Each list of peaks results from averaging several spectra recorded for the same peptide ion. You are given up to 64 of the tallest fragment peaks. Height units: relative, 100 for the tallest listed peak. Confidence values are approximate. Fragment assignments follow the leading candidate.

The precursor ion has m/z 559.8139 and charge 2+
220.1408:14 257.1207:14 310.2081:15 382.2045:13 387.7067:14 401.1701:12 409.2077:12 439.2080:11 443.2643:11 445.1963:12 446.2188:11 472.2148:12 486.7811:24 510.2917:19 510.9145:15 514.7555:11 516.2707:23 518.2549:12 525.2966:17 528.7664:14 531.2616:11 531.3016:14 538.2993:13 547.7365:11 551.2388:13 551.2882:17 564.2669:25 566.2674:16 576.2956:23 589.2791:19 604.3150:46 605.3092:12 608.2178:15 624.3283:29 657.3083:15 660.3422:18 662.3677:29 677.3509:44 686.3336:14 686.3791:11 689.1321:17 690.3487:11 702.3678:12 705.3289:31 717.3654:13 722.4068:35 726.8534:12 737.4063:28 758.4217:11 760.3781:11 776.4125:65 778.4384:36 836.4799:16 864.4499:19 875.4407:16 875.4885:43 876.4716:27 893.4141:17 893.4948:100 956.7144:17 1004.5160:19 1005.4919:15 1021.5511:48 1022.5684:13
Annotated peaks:
m/z 510.2917: y4
m/z 624.3283: y5
m/z 737.4063: y6
m/z 836.4799: y7
m/z 893.4948: y8
m/z 1021.5511: y9
m/z 382.2045: b4
m/z 722.4068: b7
m/z 875.4885: y8-18
m/z 876.4716: y8-17
m/z 1004.5160: y9-17
m/z 551.2882: precursor-17^2
m/z 1022.5684: y9 isotope
Best match: PQGVLNLSYK
ID confidence: confident, 99%
Other possibilities: none in contention
Calculated monoisotopic mass: 1117.6132 Da; Matched intensity: 31%; Bonds covered: 7 of 9; Order not fixed by the main ion series: S8-K10

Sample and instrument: The sample was sourced from Zea mays. The fragments were produced by CID.